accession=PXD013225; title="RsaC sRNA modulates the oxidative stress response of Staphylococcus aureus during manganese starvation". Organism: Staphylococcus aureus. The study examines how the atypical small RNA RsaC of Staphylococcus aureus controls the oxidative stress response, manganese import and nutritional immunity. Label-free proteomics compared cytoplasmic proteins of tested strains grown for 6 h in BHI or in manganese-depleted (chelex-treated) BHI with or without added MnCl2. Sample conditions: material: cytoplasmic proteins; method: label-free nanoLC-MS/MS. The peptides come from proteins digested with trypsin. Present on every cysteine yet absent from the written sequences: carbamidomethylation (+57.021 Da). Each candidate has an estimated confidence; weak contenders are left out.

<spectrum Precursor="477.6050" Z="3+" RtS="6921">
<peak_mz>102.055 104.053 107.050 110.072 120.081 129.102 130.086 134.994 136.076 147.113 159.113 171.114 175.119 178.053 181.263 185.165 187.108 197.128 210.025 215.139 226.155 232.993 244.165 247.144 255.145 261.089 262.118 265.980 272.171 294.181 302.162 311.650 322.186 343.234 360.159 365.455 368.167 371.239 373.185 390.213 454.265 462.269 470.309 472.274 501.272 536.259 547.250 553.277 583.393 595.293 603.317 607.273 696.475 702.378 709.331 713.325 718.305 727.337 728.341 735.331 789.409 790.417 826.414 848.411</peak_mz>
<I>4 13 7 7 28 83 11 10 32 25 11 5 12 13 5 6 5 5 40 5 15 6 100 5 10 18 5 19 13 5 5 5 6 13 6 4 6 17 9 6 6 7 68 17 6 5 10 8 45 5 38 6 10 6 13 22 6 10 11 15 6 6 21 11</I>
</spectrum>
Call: SKFDEQIIVVPR
Confidence in the match: 99%
Not ruled out: nothing close
Calculated monoisotopic mass: 1429.7929 Da
Precursor mass error: +0.2 ppm
Intensity explained: 26%
Cleavages seen: 7 of 11
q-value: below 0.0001
Observed mass: 1429.793 Da
Residues whose order the peaks leave open: S1-E5
Explained peaks: 102.055: E immonium, 120.081: F immonium, 175.119: y1, 255.145: y2-NH3, 272.171: y2, 368.167: b6(2+), 371.239: y3, 470.309: y4, 583.393: y5, 607.273: b5, 696.475: y6, 718.305: b6-NH3, 735.331: b6, 848.411: b7